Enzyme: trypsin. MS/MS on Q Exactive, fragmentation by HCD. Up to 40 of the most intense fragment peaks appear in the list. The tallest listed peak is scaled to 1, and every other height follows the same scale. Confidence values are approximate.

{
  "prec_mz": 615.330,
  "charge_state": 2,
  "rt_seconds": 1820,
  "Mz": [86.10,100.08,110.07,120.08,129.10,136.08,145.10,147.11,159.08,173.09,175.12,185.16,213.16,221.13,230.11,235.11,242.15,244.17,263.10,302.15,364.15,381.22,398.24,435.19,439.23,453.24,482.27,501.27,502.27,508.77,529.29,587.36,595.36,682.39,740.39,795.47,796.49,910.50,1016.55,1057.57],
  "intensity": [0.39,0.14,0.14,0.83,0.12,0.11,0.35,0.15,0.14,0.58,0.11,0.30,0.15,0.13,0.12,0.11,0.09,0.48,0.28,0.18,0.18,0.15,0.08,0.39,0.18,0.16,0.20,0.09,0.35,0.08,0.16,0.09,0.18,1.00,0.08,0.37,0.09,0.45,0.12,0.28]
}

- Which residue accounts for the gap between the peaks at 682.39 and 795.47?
  The interval measures 113.08 and matches leucine or isoleucine (L/I), residue mass 113.08.

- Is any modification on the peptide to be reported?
  The answer is no.

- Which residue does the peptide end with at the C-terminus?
  K (lysine).

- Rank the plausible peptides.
  1. ATFDISITHPK [99%]

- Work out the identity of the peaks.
  86.10 (immonium L/I); 110.07 (immonium H); 120.08 (immonium F); 129.10 (y1-H2O); 145.10 (a2); 147.11 (y1); 173.09 (b2); 235.11 (FD-CO internal); 244.17 (y2); 263.10 (FD internal); 302.15 (b3-H2O); 364.15 (TFD internal); 381.22 (y3); 398.24 (y7++); 435.19 (b4); 439.23 (SITH internal); 482.27 (y4); 529.29 (y9++); 595.36 (y5); 682.39 (y6); 795.47 (y7); 910.50 (y8); 1057.57 (y9)

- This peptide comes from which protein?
  Aminopeptidase (PSYICH_LOCUS12118, A0A9P0D8E9), residues 191 to 201; number of other genes with the same peptide: 1.

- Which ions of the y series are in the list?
  y1, y2, y3, y4, y5, y6, y7, y8 and y9.

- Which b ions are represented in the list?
  b2 and b4.

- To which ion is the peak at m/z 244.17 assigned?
  The ion y2 gives the peak at m/z 244.17; it corresponds to the last 2 residues (PK), charge 1+.